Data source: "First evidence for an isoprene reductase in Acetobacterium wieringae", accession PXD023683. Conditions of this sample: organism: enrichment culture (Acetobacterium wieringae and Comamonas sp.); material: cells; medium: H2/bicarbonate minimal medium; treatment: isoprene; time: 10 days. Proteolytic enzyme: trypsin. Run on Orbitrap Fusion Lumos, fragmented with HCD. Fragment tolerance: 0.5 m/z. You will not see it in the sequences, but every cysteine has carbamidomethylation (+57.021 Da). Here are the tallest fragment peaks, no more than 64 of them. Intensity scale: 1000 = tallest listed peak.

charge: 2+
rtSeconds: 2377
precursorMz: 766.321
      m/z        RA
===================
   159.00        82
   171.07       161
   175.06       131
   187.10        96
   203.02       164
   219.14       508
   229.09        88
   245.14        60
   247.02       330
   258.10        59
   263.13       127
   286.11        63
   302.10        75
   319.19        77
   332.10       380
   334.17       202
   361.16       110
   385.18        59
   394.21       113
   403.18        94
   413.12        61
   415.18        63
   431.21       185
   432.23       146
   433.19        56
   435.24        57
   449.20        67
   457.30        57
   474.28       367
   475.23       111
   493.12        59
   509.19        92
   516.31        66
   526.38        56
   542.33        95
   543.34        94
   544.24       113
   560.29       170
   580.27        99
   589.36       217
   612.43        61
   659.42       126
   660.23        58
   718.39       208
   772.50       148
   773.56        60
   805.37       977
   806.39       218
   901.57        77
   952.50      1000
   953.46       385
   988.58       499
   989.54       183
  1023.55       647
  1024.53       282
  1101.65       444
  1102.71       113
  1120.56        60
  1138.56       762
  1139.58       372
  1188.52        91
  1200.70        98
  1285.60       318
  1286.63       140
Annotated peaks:
y1 +R: 175.06
y3 +GE: 361.16
y4 +L: 474.28
y5 +D: 589.36
y6 +E: 718.39
y7 +S: 805.37
y7++: 403.18
y8 +F: 952.50
y9 +A: 1023.55
y10 +D: 1138.56
y11 +F: 1285.60
b2 +DM: 247.02
b3 +F: 394.21
b4 +D: 509.19
b5 +A: 580.27
y2-H2O: 286.11
y4-NH3: 457.30
y10-H2O: 1120.56
b2-H2O: 229.09
a2: 219.14
y4 isotope: 475.23
y7 isotope: 806.39
y8 isotope: 953.46
y9 isotope: 1024.53
y10 isotope: 1139.58
y11 isotope: 1286.63
Peptide matches:
1. DMFDAFSEDLGER (almost certain)
Intensity explained: 62%
Cleavages seen: 10 of 12
Precursor neutral mass: 1530.627 Da
Order not fixed by the main ion series: D1-M2, G11-E12